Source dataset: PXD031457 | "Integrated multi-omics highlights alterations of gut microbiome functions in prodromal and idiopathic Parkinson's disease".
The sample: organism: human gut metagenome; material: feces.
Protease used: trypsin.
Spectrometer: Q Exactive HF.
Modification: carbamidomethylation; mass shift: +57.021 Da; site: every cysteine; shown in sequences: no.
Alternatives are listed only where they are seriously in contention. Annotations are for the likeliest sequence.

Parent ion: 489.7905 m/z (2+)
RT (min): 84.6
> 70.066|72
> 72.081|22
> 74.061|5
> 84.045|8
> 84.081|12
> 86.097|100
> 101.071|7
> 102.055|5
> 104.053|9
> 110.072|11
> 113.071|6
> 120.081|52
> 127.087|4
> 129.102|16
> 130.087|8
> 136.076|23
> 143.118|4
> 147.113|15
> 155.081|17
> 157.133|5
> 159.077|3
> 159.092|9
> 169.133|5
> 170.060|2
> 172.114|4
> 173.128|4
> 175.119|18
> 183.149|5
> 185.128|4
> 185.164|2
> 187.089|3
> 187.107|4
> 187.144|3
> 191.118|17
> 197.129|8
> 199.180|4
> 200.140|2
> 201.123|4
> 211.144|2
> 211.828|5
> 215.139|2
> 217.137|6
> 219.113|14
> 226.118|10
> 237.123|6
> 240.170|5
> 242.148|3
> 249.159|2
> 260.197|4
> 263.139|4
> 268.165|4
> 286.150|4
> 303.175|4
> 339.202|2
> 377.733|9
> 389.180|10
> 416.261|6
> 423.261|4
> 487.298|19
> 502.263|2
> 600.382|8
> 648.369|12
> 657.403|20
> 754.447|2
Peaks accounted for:
175.119	y1 +R
303.175	y2 +Q
416.261	y3 +I
487.298	y4 +A
600.382	y5 +L
657.403	y6 +G
377.733	y7 2+ +P
286.150	y2-NH3
84.045	a1
197.129	a2
127.087	int. PG-CO
155.081	int. PG
157.133	int. LA-CO
183.149	int. LP-CO
185.128	int. LA
211.144	int. LP
242.148	int. IQ
268.165	int. LPG
339.202	int. PGLA
70.066	imm P
86.097	imm L/I
101.071	imm Q
Peptide: [Gln->pyro-Glu]-QLPGLAIQR (secure, 99%)
Theoretical neutral mass: 977.5658 Da | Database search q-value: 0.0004 | Observed mass: 977.566 Da